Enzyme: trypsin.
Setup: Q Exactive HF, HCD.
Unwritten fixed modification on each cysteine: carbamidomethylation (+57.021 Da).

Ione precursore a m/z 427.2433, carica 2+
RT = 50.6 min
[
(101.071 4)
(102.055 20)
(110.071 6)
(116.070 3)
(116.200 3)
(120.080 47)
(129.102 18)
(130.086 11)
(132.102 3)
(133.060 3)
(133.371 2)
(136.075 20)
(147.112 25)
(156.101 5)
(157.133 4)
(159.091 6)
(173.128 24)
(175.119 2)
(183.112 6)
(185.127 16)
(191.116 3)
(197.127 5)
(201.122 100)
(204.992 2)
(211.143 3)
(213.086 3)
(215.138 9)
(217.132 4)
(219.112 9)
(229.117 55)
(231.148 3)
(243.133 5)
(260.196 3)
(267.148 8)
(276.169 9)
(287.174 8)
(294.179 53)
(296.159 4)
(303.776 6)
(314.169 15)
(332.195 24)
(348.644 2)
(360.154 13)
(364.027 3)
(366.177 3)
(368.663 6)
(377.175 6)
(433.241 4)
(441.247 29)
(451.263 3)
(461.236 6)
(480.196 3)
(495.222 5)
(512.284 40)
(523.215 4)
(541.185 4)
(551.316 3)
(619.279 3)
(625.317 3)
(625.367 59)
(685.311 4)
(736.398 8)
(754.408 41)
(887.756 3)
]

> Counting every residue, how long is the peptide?
Residues: 7.

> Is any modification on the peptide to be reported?
No, none.

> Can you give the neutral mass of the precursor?
852.472 Da, from (m/z − 1.00728) × 2.

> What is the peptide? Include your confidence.
* VEIAFFK | 0.99

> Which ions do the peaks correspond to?
102.055 [imm E], 120.080 [imm F], 129.102 [y1-H2O], 130.086 [y1-NH3], 147.112 [y1], 157.133 [internal IA-CO], 185.127 [internal IA], 191.116 [internal AF-CO], 201.122 [a2], 215.138 [internal EI-CO], 219.112 [internal AF], 229.117 [b2], 243.133 [internal EI], 276.169 [y2-H2O], 294.179 [y2], 296.159 [internal EIA-H2O], 314.169 [internal EIA], 332.195 [internal IAF], 366.177 [internal AFF], 441.247 [y3], 461.236 [internal EIAF], 512.284 [y4], 625.367 [y5], 736.398 [y6-H2O], 754.408 [y6]

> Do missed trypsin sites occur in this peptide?
None.